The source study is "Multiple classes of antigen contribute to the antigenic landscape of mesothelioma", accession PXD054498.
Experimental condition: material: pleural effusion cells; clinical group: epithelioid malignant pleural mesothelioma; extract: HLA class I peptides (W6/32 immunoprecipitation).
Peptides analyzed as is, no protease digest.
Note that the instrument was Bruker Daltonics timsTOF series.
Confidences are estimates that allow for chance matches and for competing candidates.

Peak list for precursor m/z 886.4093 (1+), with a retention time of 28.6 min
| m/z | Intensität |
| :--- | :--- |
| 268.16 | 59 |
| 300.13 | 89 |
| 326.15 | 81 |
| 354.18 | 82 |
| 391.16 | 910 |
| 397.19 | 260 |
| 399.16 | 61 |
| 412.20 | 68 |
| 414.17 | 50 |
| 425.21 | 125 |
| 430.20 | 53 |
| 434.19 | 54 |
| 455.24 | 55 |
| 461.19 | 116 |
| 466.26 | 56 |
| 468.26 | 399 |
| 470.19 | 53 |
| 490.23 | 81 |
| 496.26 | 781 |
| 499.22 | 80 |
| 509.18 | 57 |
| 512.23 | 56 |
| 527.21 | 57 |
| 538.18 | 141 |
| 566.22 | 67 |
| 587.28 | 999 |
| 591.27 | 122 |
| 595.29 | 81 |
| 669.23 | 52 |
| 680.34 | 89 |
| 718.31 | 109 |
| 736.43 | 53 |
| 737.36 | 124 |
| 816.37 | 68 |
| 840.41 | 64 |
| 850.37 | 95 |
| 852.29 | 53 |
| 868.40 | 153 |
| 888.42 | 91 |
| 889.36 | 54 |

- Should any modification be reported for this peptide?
  None to report.

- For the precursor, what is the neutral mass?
  Mass (neutral) 885.402 Da, computed as (m/z − 1.00728) × 1.

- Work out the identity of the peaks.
  y6 = 587.28; y4 = 391.16; b5 = 496.26; a5 = 468.26; b4 = 397.19; precursor-H2O = 868.40; internal-PMPV = 425.21; b8 = 737.36; y7 = 718.31; b3 = 300.13; b7 = 680.34; y5 = 490.23; internal-PMP = 326.15

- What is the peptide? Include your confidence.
  APMPVPSGM
Confidence in the match: firm

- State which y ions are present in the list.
  y4, y5, y6 and y7.

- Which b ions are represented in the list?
  b3, b4, b5, b7 and b8.

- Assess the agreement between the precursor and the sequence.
  The deviation from the calculated m/z of 886.4161 is -7.7 ppm.